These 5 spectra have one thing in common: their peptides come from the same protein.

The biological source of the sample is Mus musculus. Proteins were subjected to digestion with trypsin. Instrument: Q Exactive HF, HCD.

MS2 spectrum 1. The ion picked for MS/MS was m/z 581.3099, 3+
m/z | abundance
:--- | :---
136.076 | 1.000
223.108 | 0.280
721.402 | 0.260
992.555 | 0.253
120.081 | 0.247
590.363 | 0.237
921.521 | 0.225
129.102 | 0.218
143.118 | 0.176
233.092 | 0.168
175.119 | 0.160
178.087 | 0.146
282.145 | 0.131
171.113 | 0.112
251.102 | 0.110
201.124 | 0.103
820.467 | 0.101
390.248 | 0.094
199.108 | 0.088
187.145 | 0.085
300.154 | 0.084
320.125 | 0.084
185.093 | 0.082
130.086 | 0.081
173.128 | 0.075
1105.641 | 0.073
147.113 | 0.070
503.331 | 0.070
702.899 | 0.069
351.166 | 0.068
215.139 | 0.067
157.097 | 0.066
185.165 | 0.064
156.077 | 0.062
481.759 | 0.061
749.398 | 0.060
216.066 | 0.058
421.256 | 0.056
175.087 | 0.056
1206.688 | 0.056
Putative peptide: YSSPTTIATVMSLSKR
Probability correct: 0.99
Peak annotations: 136.08 is immonium Y | 157.10 is int. SP-CO | 171.11 is int. PT-CO | 173.13 is int. TV-CO | 175.12 is y1 | 185.09 is int. SP | 187.15 is int. TI-CO | 199.11 is int. PT | 201.12 is int. TV | 215.14 is int. TI | 223.11 is a2 | 233.09 is b2-H2O | 251.10 is b2 | 282.15 is int. PTT-H2O | 300.15 is int. PTT | 320.13 is b3-H2O | 390.25 is y3 | 503.33 is y4 | 590.36 is y5 | 702.90 is y13²⁺ | 721.40 is y6 | 820.47 is y7 | 921.52 is y8 | 992.56 is y9 | 1105.64 is y10 | 1206.69 is y11

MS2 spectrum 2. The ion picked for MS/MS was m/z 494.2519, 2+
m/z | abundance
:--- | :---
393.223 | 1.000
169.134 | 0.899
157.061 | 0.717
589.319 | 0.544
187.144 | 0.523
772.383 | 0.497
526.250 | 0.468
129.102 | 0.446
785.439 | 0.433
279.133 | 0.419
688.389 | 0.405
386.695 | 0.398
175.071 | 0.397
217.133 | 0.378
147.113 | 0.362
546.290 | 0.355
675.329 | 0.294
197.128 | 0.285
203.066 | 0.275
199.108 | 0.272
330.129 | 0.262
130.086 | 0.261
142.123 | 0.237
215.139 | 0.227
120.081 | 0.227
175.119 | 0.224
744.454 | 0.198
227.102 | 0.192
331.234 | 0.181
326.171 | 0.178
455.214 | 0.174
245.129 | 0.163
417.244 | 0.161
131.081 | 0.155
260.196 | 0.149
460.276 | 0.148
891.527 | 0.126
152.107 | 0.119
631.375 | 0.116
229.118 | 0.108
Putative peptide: SDPVEEAIK
Probability correct: 0.99
Peak annotations: 129.10 is y1-H2O | 130.09 is y1-NH3 | 147.11 is y1 | 175.07 is a2 | 203.07 is b2 | 260.20 is y2 | 326.17 is int. PVE | 330.13 is int. EEA | 331.23 is y3 | 393.22 is y7²⁺ | 455.21 is int. PVEE | 460.28 is y4 | 526.25 is int. PVEEA | 589.32 is y5 | 688.39 is y6 | 785.44 is y7

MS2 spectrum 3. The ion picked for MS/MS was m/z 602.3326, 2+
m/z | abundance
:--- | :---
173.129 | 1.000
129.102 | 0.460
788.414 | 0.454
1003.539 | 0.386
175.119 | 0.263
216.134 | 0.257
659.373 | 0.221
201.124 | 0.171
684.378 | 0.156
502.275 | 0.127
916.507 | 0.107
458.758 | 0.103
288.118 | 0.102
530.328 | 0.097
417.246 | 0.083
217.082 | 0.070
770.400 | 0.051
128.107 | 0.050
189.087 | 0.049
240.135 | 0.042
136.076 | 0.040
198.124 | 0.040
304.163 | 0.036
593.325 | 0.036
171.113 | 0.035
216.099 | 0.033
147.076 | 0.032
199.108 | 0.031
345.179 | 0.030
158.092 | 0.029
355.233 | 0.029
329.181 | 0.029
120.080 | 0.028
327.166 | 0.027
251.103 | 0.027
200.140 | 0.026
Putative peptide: SISKEEILER
Probability correct: 0.99
Peak annotations: 158.09 is y1-NH3 | 173.13 is a2 | 175.12 is y1 | 198.12 is int. SK-H2O | 201.12 is b2 | 216.13 is int. SK | 304.16 is y2 | 327.17 is int. SKE-H2O | 345.18 is int. SKE | 417.25 is y3 | 458.76 is y7²⁺ | 502.28 is y8²⁺ | 530.33 is y4 | 593.33 is precursor-H2O²⁺ | 659.37 is y5 | 770.40 is b7-NH3 | 788.41 is y6 | 916.51 is y7 | 1003.54 is y8

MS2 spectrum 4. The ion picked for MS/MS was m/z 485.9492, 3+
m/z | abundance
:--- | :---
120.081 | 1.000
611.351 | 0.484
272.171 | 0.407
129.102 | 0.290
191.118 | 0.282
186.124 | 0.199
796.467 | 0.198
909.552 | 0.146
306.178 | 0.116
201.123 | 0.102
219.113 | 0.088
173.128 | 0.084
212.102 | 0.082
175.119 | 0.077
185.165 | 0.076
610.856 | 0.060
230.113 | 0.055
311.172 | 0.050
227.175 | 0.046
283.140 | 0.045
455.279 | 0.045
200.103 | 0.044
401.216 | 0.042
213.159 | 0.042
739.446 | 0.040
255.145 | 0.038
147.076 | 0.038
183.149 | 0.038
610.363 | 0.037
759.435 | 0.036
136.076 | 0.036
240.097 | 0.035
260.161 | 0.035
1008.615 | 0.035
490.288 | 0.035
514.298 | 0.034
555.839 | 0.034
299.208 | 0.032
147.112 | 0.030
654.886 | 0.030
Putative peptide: FAQTVIGKPIEPR
Probability correct: 0.99
Peak annotations: 120.08 is immonium F | 173.13 is int. TV-CO | 175.12 is y1 | 185.17 is int. VI-CO | 186.12 is int. GK | 191.12 is a2 | 200.10 is int. AQ | 201.12 is int. TV | 212.10 is int. QT-H2O | 213.16 is int. VI | 219.11 is b2 | 230.11 is int. QT | 255.15 is y2-NH3 | 272.17 is y2 | 299.21 is int. IGK | 306.18 is y5²⁺ | 401.22 is y3 | 455.28 is y8²⁺ | 514.30 is y4 | 610.36 is y11-H2O²⁺ | 610.86 is y11-NH3²⁺ | 611.35 is y5 | 654.89 is y12²⁺ | 739.45 is y6 | 796.47 is y7 | 909.55 is y8 | 1008.62 is y9

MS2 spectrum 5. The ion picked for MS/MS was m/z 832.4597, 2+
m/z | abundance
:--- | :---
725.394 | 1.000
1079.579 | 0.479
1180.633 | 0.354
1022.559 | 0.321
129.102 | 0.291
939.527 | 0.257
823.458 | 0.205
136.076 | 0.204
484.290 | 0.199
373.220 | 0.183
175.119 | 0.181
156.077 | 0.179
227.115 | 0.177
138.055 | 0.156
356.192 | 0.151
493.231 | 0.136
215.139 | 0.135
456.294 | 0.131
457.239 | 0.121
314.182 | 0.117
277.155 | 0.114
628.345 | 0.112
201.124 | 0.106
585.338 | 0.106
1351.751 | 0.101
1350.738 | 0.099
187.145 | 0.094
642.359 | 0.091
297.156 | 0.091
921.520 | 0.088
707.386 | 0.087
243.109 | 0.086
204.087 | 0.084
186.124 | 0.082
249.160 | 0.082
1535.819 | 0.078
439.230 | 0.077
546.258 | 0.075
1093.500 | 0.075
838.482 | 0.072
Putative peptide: KGQGLTGPSLPPGTPTR
Probability correct: 0.99
Peak annotations: 175.12 is y1 | 186.12 is b2 | 187.15 is int. LT-CO | 201.12 is int. SL | 215.14 is int. LT | 243.11 is int. GQG | 297.16 is b3-NH3 | 314.18 is b3 | 356.19 is y3-NH3 | 373.22 is y3 | 456.29 is a5 | 457.24 is y4-NH3 | 484.29 is b5 | 585.34 is b6 | 628.35 is y6 | 642.36 is b7 | 707.39 is y7-H2O | 725.39 is y7 | 823.46 is precursor-H2O²⁺ | 838.48 is y8 | 921.52 is b10-H2O | 939.53 is b10 | 1022.56 is y10 | 1079.58 is y11 | 1180.63 is y12 | 1350.74 is y14 | 1351.75 is y14 13C | 1535.82 is y16

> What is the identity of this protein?
Peroxisomal bifunctional enzyme (Ehhadh, Q9DBM2).

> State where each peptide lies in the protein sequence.
SDPVEEAIK (173-181), FAQTVIGKPIEPR (182-194), YSSPTTIATVMSLSKR (445-460), KGQGLTGPSLPPGTPTR (530-546), SISKEEILER (608-617).

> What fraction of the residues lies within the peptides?
65 of the 718 residues, or 9%.